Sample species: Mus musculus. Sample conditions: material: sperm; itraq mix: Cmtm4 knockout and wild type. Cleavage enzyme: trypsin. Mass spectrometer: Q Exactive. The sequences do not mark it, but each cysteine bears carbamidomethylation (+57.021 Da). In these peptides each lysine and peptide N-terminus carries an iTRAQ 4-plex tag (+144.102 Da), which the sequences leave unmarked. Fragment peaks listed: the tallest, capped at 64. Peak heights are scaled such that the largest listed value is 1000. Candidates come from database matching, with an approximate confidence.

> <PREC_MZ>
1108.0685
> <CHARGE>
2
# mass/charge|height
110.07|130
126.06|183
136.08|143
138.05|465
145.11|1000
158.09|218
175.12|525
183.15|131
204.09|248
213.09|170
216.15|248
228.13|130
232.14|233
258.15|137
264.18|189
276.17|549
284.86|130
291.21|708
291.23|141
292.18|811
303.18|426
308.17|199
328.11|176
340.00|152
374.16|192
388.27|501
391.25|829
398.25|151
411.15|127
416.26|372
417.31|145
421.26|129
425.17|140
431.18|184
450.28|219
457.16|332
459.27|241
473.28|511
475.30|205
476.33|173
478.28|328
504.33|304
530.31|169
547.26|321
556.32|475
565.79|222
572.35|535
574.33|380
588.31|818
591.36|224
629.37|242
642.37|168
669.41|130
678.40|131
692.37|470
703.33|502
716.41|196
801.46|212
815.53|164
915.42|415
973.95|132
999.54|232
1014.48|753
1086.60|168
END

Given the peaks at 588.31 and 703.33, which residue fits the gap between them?
Between the peaks lies a gap of 115.02, matching aspartate (D), for which the residue mass is 115.03.

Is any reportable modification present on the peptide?
No, none to report.

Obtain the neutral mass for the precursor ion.
Neutral mass = 2 × (m/z − 1.00728) = 2214.122 Da.

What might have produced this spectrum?
ASLGTLNTLADVPDDEVQGR
Confidence: secure
Other candidates: none in contention

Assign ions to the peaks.
145.11: whole tag | 158.09: y1-NH3 | 175.12: y1 | 216.15: b1 | 232.14: y2 | 303.18: b2 | 328.11: PDD internal | 388.27: a3 | 398.25: b3-H2O | 416.26: b3 | 457.16: PDDE internal | 459.27: y4 | 473.28: b4 | 556.32: b5-H2O | 574.33: b5 | 588.31: y5 | 669.41: b6-H2O | 703.33: y6 | 801.46: b7 | 915.42: y8 | 1014.48: y9

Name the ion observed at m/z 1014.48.
Identity of m/z 1014.48: y9 - the last 9 residues (VPDDEVQGR), charge 1+.

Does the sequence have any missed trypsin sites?
Zero missed sites.

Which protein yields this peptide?
Beta-1,4 N-acetylgalactosaminyltransferase 2 (B4galnt2, Q09199), residues 175 to 194.